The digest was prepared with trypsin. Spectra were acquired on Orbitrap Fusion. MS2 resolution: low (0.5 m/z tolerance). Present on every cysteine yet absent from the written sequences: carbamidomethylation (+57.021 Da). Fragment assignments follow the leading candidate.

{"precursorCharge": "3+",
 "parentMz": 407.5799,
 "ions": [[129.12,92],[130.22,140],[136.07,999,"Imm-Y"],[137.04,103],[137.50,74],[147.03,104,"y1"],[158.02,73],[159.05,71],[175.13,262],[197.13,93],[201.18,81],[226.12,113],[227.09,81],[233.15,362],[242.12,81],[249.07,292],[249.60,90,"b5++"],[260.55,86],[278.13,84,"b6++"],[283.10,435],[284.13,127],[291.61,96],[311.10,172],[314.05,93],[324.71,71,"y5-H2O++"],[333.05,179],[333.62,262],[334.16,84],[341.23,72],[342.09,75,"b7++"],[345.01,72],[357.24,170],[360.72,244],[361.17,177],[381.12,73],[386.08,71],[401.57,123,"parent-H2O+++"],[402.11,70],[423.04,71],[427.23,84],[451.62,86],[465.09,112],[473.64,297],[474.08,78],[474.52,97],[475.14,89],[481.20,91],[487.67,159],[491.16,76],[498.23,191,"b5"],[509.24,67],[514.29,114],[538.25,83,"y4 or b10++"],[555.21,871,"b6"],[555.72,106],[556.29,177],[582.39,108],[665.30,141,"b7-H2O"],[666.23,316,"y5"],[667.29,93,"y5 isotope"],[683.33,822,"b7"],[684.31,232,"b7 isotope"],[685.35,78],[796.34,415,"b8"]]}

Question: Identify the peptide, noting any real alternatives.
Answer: LGLTIGKIDYK
Estimated probability: 90%

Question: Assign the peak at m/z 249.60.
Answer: m/z 249.60 is due to b5++, that is, the first 5 residues (LGLTI), charge 2+.

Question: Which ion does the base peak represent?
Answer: m/z: 136.07 | Ion: Imm-Y | Description: the immonium ion of tyrosine

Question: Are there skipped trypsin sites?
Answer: 1 found, after K7.

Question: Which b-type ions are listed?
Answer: b5, b6, b7 and b8.